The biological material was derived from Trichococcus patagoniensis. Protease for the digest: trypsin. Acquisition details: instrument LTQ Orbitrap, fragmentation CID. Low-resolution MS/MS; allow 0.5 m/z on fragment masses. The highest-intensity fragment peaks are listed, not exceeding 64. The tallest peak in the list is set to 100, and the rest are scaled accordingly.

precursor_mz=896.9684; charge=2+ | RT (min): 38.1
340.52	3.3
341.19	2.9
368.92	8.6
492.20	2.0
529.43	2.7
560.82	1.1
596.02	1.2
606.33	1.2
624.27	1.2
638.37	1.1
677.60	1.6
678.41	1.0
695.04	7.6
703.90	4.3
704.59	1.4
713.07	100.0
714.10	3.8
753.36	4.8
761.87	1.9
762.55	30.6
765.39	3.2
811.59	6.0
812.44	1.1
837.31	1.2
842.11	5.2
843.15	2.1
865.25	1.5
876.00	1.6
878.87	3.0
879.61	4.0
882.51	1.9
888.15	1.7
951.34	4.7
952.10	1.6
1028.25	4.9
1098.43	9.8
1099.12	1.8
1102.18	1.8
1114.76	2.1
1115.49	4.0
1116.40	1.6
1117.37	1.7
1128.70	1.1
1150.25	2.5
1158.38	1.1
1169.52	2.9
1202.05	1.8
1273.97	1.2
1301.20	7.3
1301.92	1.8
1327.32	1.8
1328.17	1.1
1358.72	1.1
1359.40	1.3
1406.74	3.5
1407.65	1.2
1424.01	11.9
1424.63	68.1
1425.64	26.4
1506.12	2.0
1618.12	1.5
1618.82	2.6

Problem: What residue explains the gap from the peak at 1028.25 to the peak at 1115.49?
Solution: Gap 87.24: serine (S), residue mass 87.03.

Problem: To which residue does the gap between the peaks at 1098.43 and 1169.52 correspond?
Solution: The step is 71.09; alanine (A) has residue mass 71.04 and matches it.

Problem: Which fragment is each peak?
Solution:
713.07,y14++
1424.63,y14
762.55,y15++
1425.64,y14 isotope
1098.43,y10
368.92,b4
1028.25,b11
951.34,y9
703.90,y14-H2O++
1115.49,b12
1406.74,y14-H2O
765.39,y7
341.19,a4
1169.52,y11
1618.82,b17
1116.40,b12 isotope

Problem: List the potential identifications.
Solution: {"VAVVPGTAFGESGEGFIR": 0.99}

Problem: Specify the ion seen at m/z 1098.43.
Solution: The peak at m/z 1098.43 is the ion y10, which here means the last 10 residues (FGESGEGFIR), charge 1+.

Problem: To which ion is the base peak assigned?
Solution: For m/z 713.07, the assignment is y14++: the last 14 residues (PGTAFGESGEGFIR), charge 2+.